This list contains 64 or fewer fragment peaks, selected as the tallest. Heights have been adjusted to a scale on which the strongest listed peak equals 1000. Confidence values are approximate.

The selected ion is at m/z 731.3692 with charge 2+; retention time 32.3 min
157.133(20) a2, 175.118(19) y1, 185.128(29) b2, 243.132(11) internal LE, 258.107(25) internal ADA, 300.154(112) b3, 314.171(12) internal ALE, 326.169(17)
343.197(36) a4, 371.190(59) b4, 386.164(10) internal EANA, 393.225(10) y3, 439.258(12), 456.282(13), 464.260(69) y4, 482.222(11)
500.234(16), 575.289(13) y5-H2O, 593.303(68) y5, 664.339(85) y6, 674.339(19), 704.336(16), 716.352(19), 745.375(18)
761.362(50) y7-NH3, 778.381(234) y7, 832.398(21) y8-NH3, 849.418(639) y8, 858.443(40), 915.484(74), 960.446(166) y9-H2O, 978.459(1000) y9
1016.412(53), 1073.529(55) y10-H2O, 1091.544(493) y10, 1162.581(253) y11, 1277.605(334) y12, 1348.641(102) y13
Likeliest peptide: LADALEANAEAFAR (firm, 99%)
Modifications: none
Chemical formula: C63H100N18O22
Error: -1.4 ppm
Explained intensity: 93%
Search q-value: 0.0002
From protein: Aldehyde dehydrogenase domain-containing protein (PPAR00522_LOCUS17301, A0A7S0VE95)
Position in protein: 144-157
Measured neutral mass: 1460.724 Da
Stretches of unproven order: F12-A13

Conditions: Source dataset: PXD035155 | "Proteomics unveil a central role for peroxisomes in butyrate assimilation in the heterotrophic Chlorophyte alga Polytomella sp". Species sampled: Polytomella sp. SAG 198.80. Digestion of the proteins employed trypsin. Spectra were acquired on Q Exactive HF.